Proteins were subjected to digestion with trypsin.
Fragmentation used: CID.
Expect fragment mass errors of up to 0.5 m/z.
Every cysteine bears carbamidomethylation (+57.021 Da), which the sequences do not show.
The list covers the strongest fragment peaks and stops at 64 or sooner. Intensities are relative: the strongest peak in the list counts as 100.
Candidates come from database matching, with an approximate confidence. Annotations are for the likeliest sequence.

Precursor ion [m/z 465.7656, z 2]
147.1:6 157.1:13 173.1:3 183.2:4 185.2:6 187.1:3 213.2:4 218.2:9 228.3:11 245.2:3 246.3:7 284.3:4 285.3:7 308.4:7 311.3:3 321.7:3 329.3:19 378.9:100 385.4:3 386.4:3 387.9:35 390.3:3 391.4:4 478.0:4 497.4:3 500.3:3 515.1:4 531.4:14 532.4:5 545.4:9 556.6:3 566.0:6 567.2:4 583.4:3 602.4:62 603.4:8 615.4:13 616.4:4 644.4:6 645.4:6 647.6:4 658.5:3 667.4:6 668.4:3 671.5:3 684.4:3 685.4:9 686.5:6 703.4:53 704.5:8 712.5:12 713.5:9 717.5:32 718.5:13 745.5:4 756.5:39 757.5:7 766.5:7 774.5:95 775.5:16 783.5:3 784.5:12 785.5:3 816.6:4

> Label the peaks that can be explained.
mz,ion
147.1,y1
246.3,y2
545.4,y5
602.4,y6
703.4,y7
774.5,y8
387.9,y8^2
157.1,b2
329.3,b4
386.4,b5
685.4,b8
784.5,b9
378.9,y8-H2O^2
311.3,b4-H2O
497.4,b6-H2O
667.4,b8-H2O
766.5,b9-H2O
228.3,b3 or y2-H2O
756.5,a9 or y8-H2O
603.4,y6 M+1
668.4,b8-H2O M+1
704.5,y7 M+1
775.5,y8 M+1
785.5,b9 M+1

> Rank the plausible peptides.
GVATGEAVVK (very strong, 99%)

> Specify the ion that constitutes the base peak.
The peak at m/z 378.9 is y8-H2O^2: the last 8 residues (ATGEAVVK), charge 2+ after loss of water.

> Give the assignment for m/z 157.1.
The peak at m/z 157.1 is the ion b2, which here means the first 2 residues (GV), charge 1+.

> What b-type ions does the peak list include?
b2, b4, b5, b8 and b9.

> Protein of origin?
YCE I like family protein (B9G79_09095, A0A1Z3N8E5, Bdellovibrio bacteriovorus), residues 148 to 157.